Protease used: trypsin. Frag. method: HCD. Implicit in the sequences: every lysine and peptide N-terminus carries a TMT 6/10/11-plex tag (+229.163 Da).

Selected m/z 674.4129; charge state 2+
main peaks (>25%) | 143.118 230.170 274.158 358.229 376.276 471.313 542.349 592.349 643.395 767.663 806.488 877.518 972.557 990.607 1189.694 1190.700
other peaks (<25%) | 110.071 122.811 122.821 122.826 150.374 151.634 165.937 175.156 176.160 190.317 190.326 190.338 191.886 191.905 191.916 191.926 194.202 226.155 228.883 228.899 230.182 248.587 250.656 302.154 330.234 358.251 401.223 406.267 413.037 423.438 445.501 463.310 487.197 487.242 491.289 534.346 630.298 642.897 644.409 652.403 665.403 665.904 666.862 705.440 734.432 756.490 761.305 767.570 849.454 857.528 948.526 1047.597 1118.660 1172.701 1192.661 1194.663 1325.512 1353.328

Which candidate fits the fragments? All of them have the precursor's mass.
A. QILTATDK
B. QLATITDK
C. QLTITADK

B, i.e. QLATITDK.

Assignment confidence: 90%
Ions assigned:
230.170  whole tag
330.234  a1
358.229  b1
376.276  y1
471.313  b2
542.349  b3
592.349  y3
643.395  b4
665.403  p-H2O++
665.904  p-NH3++
705.440  y4
756.490  b5
806.488  y5
857.528  b6
877.518  y6
972.557  b7
990.607  y7